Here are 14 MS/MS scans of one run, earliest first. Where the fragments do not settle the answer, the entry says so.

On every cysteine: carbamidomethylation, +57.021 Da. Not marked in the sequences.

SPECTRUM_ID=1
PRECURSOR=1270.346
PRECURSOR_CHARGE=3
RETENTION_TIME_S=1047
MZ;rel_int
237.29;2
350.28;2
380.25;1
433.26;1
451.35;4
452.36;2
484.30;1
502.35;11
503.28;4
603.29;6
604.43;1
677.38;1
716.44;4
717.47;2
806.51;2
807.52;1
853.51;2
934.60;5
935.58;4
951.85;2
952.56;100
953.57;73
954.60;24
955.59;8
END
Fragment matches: y18++ (952.56)
Interpretation: KQSRELKPVGVMAPASGPASTDAVSALLEQTAVELEK with an M+1 precursor, 60%

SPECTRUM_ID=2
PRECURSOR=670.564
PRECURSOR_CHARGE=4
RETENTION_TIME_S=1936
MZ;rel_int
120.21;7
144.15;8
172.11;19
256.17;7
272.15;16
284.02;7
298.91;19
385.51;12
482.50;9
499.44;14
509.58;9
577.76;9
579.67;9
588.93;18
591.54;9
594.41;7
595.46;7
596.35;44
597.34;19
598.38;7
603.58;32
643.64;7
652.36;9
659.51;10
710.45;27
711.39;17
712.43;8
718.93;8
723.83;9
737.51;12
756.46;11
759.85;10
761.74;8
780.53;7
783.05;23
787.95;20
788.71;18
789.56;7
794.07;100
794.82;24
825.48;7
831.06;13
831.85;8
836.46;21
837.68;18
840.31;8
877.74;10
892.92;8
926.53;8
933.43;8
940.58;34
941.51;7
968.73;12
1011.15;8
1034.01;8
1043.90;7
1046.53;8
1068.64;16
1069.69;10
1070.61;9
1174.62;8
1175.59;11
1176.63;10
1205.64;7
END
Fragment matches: no assignments
Interpretation: no peptide assigned

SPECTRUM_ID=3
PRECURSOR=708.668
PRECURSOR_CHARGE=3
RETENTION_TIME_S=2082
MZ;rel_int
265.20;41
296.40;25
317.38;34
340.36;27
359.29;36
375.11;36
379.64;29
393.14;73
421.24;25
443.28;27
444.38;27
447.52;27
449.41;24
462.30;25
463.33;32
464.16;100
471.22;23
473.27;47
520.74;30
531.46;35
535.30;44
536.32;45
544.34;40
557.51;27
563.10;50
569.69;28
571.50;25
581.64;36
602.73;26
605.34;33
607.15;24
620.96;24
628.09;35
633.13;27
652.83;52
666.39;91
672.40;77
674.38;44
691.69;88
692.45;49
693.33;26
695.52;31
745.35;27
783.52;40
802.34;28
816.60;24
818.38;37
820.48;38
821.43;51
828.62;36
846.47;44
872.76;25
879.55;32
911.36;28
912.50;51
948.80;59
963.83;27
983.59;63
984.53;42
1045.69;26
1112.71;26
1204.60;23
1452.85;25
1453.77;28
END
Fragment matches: y3 (359.29); y4 (473.27); y5 (544.34); y7 (820.48); y8 (983.59); y9 (1112.71); y13 (1452.85); b4 (464.16); b5 (535.30); b6 (672.40); b9++ (471.22); b11++ (571.50); b12++ (652.83); y7-H2O (802.34); b9-H2O++ (462.30); y8 13C (984.53)
Interpretation: [Carbamyl]-SVPHAHPATAEYEFANPSR, 85%
Backbone bonds with an ion: 10 of 18
Protein: Heat shock protein beta-2 (HSPB2, Q16082)

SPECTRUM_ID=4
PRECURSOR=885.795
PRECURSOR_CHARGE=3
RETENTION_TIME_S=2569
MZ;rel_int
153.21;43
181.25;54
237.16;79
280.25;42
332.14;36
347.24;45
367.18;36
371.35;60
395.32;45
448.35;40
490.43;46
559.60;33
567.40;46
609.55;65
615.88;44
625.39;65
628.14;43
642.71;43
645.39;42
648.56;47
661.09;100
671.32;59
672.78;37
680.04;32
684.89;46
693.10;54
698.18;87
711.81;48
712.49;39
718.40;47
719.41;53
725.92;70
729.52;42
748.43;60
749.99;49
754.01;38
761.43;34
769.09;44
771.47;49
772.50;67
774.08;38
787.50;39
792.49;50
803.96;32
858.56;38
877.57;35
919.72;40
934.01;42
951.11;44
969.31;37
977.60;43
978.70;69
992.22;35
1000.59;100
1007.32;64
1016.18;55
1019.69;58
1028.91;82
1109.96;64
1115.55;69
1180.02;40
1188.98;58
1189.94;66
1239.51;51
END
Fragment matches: no assignments
Interpretation: unknown

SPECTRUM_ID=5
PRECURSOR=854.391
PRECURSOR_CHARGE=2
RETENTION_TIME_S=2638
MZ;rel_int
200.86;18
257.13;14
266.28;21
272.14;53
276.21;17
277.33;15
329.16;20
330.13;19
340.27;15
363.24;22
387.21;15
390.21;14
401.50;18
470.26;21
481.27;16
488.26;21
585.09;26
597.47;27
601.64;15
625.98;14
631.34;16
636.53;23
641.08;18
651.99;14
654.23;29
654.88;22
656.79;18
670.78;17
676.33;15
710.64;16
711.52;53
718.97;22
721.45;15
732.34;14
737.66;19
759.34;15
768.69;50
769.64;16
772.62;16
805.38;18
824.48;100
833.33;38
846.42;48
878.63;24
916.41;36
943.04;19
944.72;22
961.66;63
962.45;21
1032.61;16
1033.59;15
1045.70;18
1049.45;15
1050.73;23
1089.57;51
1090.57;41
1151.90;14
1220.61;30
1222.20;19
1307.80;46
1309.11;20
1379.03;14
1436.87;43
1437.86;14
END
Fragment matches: y2 (276.21); y3 (363.24); y5 (597.47); y6 (711.52); y7 (824.48); y8 (961.66); y8++ (481.27); y9 (1032.61); y10 (1089.57); y11 (1220.61); y12 (1307.80); y13 (1436.87); y13++ (718.97); y14++ (768.69); b2 (272.14); b4 (488.26); b6 (676.33); b4-H2O (470.26); y10 13C (1090.57); y13 13C (1437.86)
Interpretation: [Carbamyl]-EVESMGAHLNAYSTR, 85%
Backbone bonds with an ion: 12 of 14
Protein: Cytochrome b-c1 complex subunit 1, mitochondrial (UQCRC1, P31930)

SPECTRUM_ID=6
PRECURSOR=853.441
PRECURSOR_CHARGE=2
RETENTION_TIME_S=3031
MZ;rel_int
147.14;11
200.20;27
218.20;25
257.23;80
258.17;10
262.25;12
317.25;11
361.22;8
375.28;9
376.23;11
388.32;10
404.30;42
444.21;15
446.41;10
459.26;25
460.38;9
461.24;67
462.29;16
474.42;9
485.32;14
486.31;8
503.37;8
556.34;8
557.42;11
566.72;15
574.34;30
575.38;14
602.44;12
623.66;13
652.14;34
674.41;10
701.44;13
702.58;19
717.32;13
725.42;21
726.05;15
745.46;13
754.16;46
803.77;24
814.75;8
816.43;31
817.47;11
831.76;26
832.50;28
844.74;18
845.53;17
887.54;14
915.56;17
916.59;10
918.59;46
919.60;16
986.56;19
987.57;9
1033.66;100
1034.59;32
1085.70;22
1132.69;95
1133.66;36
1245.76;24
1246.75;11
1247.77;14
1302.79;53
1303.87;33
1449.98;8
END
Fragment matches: y1 (147.14); y2 (218.20); y3 (317.25); y4 (388.32); y5 (459.26); y7 (702.58); y9 (918.59); y10 (1033.66); y11 (1132.69); y12 (1245.76); y12++ (623.66); y13 (1302.79); y13++ (652.14); y14 (1449.98); y14++ (725.42); y15++ (754.16); y16++ (803.77); b2 (200.20); b3 (257.23); b4 (404.30); b5 (461.24); b12 (1247.77); y6-NH3 (557.42); b6-H2O (556.34); b10-H2O (986.56); a4 (376.23); b6 or y6 (574.34); parent-H2O++ (844.74); y5 13C (460.38); b5 13C (462.29); y9 13C (919.60); b10-H2O 13C (987.57); y10 13C (1034.59); y11 13C (1133.66); y12 13C (1246.75); y13 13C (1303.87)
Interpretation: [Carbamyl]-GVGFGLVDSEKDAAVAK, 90%
Backbone bonds with an ion: 14 of 16
Protein: Calsequestrin-1 (CASQ1, P31415)

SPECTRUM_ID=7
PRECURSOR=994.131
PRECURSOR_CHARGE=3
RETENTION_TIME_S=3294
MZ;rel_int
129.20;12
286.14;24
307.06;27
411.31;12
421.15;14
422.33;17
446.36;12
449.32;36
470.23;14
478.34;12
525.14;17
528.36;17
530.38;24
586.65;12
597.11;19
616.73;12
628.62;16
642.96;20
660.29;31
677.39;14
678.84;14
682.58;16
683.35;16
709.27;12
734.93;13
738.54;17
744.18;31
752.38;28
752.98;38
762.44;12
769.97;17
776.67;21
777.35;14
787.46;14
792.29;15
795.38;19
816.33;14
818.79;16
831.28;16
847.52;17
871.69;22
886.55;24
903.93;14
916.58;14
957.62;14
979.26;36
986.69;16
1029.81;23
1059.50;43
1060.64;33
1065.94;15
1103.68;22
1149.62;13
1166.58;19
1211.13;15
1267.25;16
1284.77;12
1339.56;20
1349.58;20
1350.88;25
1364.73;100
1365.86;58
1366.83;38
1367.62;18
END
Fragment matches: y2 (307.06); y5 (677.39); y6 (776.67); y12 (1364.73); b2 (286.14); b3 (449.32); b6 (762.44); b8 (1059.50); b8++ (530.38); b12++ (752.38); y1-H2O (129.20); b18-H2O++ (1029.81); a3 (421.15); b8 13C (1060.64); y12 13C (1365.86)
Interpretation: [Carbamyl]-QNYLAEHCPPLHIPGSMSEVQELCK, 40%

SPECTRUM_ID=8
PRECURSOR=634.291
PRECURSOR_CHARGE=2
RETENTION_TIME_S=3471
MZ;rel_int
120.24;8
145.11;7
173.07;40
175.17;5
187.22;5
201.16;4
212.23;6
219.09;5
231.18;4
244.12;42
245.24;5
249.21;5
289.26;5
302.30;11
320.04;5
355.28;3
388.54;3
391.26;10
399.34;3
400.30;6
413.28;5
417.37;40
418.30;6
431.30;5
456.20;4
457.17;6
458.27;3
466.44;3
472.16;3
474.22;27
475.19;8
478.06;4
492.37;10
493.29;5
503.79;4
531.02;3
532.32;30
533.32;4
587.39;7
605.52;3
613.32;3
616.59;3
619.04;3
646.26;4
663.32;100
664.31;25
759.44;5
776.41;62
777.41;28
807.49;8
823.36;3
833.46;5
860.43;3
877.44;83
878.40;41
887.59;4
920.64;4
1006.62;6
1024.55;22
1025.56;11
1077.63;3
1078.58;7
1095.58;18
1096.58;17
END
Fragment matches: y1 (175.17); y2 (289.26); y3 (417.37); y4 (532.32); y5 (663.32); y6 (776.41); y7 (877.44); y8 (1024.55); y9 (1095.58); b1 (173.07); b2 (244.12); b3 (391.26); b4 (492.37); y3-H2O (399.34); y3-NH3 (400.30); y5-NH3 (646.26); y6-NH3 (759.44); y7-NH3 (860.43); y9-H2O (1077.63); y9-NH3 (1078.58); b4-H2O (474.22); b5-H2O (587.39); b7-H2O (833.46); a1 (145.11); immonium F (120.24); y3 13C (418.30); b4-H2O 13C (475.19); y4 13C (533.32); y5 13C (664.31); y6 13C (777.41); y7 13C (878.40); y8 13C (1025.56)
Interpretation: [Carbamyl]-EAFTIMDQNR, 90%
Backbone bonds with an ion: 9 of 9

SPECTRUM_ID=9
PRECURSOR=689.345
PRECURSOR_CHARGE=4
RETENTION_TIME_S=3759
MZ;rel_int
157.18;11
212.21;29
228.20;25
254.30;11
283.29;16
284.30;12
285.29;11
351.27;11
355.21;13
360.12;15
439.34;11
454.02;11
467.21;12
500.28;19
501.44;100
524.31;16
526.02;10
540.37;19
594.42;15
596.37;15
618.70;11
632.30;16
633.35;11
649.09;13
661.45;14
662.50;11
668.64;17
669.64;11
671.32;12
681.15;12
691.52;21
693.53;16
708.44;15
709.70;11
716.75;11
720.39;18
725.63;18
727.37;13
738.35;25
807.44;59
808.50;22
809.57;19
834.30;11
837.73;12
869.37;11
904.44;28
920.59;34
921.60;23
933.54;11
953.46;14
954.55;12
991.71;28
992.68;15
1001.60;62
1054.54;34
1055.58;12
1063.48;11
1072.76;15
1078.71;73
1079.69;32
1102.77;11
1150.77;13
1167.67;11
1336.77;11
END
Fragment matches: no assignments
Interpretation: unknown

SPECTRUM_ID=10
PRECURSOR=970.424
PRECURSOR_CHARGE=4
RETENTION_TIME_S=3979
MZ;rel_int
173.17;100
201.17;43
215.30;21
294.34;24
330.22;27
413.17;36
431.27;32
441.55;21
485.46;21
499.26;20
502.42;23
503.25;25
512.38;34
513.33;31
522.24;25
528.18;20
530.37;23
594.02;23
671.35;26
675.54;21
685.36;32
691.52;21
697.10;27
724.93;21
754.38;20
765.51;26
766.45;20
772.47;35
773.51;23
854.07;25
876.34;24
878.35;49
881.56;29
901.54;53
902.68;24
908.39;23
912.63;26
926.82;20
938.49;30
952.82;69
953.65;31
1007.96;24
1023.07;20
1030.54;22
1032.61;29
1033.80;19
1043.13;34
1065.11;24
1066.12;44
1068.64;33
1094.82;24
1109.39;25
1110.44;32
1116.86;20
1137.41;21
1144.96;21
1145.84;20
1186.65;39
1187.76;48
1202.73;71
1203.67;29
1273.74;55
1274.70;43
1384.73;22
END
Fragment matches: no assignments
Interpretation: unassigned

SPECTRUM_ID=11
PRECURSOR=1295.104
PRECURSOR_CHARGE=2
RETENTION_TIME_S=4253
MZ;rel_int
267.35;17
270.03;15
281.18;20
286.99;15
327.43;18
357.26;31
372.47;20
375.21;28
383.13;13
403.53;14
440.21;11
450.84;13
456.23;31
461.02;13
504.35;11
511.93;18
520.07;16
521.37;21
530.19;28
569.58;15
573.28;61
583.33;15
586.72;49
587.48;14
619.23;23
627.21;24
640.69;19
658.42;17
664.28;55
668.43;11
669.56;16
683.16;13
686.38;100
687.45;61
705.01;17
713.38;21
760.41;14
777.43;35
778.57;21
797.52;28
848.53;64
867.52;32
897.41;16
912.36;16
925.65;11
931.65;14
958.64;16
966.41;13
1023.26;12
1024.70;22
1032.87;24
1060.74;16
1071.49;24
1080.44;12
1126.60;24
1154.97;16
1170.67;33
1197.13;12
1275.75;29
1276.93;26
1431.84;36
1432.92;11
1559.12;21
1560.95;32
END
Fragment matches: y9 (958.64); y12 (1275.75); y14 (1431.84); b3 (375.21); b4 (504.35); b5 (664.28); b6 (777.43); b7 (848.53); b3-H2O (357.26); b6 13C (778.57); y12 13C (1276.93); y14 13C (1432.92)
Interpretation: [Carbamyl]-TTEECLAYFGVSETTGLTPDQVK, 40%

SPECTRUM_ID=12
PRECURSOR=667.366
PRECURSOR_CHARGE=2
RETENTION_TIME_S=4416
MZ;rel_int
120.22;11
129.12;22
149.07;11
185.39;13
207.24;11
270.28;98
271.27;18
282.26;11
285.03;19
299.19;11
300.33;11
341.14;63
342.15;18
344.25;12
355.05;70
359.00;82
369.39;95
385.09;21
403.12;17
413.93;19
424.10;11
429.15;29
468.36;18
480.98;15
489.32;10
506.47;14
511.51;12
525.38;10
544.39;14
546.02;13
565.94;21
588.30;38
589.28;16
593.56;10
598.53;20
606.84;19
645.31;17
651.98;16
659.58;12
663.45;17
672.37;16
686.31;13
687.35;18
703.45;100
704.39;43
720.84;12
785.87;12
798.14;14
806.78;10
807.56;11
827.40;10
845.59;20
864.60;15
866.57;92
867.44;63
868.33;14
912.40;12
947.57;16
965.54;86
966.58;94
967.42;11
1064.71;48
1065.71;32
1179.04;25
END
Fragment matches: y4 (544.39); y7 (965.54); y8 (1064.71); b2 (270.28); b3 (369.39); b4 (506.47); y7-H2O (947.57); a1 (129.12); a3 (341.14); y8 13C (1065.71)
Interpretation: [Carbamyl]-LLVHQRMHTR, 90%
Backbone bonds with an ion: 4 of 9
Protein: Zinc finger protein 268 (ZNF268, Q14587)

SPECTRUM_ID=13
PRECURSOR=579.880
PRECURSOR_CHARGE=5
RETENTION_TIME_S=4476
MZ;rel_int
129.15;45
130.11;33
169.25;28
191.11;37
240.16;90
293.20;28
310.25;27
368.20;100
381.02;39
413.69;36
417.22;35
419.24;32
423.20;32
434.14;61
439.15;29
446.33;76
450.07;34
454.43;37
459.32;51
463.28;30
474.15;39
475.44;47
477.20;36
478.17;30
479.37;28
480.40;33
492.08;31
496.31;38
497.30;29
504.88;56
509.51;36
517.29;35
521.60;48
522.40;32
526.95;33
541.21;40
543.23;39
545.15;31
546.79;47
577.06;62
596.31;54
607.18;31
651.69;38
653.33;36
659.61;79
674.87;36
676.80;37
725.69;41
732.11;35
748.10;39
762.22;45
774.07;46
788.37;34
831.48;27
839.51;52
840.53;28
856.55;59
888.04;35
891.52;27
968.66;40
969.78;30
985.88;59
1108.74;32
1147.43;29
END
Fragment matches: no assignments
Interpretation: no confident match

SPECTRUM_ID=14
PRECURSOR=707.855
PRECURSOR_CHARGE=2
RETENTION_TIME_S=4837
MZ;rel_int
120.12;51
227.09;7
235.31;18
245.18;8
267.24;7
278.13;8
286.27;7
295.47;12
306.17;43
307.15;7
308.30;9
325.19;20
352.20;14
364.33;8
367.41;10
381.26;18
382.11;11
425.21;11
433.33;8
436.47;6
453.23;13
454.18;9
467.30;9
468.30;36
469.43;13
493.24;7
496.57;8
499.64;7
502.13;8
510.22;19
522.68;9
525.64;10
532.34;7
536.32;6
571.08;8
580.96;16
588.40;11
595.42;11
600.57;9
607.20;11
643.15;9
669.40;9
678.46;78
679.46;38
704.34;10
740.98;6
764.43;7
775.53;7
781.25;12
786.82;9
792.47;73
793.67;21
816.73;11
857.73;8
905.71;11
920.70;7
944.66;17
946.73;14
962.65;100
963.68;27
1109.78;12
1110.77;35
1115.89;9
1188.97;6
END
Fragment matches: y3 (381.26); y4 (468.30); y6 (678.46); y7 (792.47); y9 (962.65); y10 (1109.78); b2 (306.17); b3 (453.23); b4 (510.22); y3-NH3 (364.33); y7-NH3 (775.53); b4-NH3 (493.24); a2 (278.13); a3 (425.21); a5 (595.42); immonium F (120.12); y4 13C (469.43); y6 13C (679.46); y7 13C (793.67); y9 13C (963.68)
Interpretation: [Carbamyl]-DFFGINPISSFK, 80%

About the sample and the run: Origin (species): Homo sapiens. Muscle homogenised in Triton buffer, soluble fraction FASP trypsin digested, spiked with yeast ADH1; nanoLC C18 90 min gradient, data-dependent HCD MS/MS on Orbitrap Fusion. Sample conditions: material: vastus lateralis muscle; clinical group: healthy, physically active; treatment: daily deuterium oxide (D2O) intake; time: day 8 of D2O intake. Digest: trypsin. Data were collected with HCD fragmentation on Q Exactive HF. Fragment masses are of low resolution, good to about 0.5 m/z.